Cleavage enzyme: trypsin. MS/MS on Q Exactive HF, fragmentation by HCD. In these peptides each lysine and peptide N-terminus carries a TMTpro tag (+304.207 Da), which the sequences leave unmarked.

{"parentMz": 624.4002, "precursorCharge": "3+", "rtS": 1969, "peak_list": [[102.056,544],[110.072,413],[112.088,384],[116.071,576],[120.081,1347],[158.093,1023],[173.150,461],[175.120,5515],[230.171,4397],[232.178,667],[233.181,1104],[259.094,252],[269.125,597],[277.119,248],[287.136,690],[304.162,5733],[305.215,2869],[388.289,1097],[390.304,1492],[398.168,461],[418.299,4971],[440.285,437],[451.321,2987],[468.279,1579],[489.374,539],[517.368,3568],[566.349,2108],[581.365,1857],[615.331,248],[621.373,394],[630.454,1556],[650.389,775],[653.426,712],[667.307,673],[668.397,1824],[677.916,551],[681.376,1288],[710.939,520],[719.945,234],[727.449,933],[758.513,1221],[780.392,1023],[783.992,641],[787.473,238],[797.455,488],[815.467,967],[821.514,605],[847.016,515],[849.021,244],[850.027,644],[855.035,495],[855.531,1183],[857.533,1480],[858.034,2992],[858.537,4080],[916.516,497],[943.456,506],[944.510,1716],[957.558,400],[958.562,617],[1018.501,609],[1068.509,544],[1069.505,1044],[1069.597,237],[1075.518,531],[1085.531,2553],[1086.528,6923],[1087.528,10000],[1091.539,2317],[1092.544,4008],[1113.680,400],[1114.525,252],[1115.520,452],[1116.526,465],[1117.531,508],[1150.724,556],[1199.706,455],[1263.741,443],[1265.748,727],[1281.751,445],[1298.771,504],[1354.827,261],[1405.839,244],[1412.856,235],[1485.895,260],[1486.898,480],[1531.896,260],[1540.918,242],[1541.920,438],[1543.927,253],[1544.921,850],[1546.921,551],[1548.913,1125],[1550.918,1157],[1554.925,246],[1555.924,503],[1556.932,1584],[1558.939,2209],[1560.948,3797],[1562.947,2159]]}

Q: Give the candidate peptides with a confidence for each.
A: LVLQKDDK (0.99)

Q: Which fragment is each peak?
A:
cleaved tag: 305.215
a1: 390.304
b1: 418.299
y1: 451.321
a2: 489.374
b2: 517.368
y2: 566.349
y5 2+: 621.373
b3: 630.454
b6 2+: 653.426
y6 2+: 677.916
y3: 681.376
b7 2+: 710.939
y7 2+: 727.449
b4: 758.513
y4: 1113.680
y6: 1354.827
Another precursor seems to contribute: YISFEER, charge 2, m/z 624.34; its peaks: y1 175.120, y2 304.162, b2 581.365, y5 667.307, b3 668.397, y6 780.392, b4 815.467, b5 944.510